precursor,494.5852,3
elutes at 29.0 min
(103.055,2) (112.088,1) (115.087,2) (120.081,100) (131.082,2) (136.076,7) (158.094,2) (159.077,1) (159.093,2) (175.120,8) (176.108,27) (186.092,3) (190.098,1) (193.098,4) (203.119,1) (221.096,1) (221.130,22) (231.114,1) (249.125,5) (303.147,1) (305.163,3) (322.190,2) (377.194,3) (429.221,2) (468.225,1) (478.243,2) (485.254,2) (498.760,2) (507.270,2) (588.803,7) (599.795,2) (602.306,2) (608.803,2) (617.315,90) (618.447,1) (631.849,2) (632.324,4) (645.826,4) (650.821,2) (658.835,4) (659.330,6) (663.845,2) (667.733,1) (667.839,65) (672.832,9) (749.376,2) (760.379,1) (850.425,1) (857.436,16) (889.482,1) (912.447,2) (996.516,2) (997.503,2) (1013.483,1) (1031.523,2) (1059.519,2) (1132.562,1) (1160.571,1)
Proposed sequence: FTGYRPQFYFR, near certain
Calculated monoisotopic mass: 1480.7252 Da; Error: +5.8 ppm; Matched intensity: 83%; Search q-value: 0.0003; From protein: Elongation factor Tu (tuf, A0A4P6HN18); Position in protein: 327-337; Peptide ends: one end was not made by the enzyme
Marked peaks: 112.088 [R-17 immonium], 120.081 [F immonium], 131.082 [int TG-28], 136.076 [Y immonium], 158.094 [y1-17], 159.077 [int TG], 175.120 [y1], 221.130 [a2], 231.114 [b2-18], 249.125 [b2], 305.163 [y2-17], 322.190 [y2], 377.194 [int GYR], 429.221 [y6^2], 468.225 [y3-17], 478.243 [int TGYR], 485.254 [y3], 498.760 [y7-17^2], 507.270 [y7^2], 588.803 [y8^2], 608.803 [y9-17^2], 617.315 [y9^2], 632.324 [y4], 658.835 [y10-18^2], 659.330 [y10-17^2], 667.839 [y10^2], 760.379 [y5], 850.425 [b7], 857.436 [y6], 996.516 [y7-17], 997.503 [b8], 1132.562 [a9], 1160.571 [b9]

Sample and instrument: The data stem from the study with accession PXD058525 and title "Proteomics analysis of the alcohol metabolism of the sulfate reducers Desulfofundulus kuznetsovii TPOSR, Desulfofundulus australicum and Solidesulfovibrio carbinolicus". The sample: material: cells; genotype: wild type; treatment: electron donor: methanol; dose: 20 mM; medium: sulfate basal medium with cobalt and vitamin B12; time: mid-exponential phase. The proteins underwent trypsin digestion. Peptides were fragmented with HCD and the spectra were recorded on Orbitrap Exploris 480.